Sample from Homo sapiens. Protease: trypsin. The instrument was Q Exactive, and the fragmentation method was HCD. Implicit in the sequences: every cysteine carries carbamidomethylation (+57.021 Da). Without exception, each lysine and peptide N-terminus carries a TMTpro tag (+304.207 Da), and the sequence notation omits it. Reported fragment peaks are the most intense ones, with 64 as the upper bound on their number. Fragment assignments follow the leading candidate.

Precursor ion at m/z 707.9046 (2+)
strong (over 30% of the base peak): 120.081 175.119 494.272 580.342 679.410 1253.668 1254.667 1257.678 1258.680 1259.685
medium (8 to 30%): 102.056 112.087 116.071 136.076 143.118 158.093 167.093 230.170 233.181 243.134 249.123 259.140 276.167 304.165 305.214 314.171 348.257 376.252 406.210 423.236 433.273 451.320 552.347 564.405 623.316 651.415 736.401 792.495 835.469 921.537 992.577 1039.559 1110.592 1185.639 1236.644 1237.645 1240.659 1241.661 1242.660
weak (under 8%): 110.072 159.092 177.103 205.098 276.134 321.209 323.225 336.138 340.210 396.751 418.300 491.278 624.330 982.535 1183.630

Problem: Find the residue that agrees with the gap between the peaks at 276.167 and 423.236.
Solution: A difference of 147.069 is observed; it matches phenylalanine (F), residue mass 147.068.

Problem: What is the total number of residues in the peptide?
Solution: 10 residues.

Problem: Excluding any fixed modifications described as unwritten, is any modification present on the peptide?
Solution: No, nothing to report.

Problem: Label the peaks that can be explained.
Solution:
y1 175.119
y2 276.167
y3 423.236
y4 494.272
y5 623.316
y6 736.401
y7 835.469
y8 982.535
y9 1039.559
b1 376.252
b2 433.273
b3 580.342
b4 679.410
b5 792.495
b6 921.537
b7 992.577
y1-NH3 158.093
y2-NH3 259.140
y3-NH3 406.210
a1 348.257
a3 552.347
a4 651.415
internal GF-CO 177.103
internal GF 205.098
internal IE 243.134
internal FT 249.123
internal GFV 304.165
internal IEA 314.171
E immonium 102.056
R-NH3 immonium 112.087
F immonium 120.081
tag ion 305.214

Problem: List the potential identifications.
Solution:
1) AGFVIEAFTR [0.99]

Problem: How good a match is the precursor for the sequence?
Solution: Compared with the calculated m/z (707.9043), the error amounts to +0.4 ppm.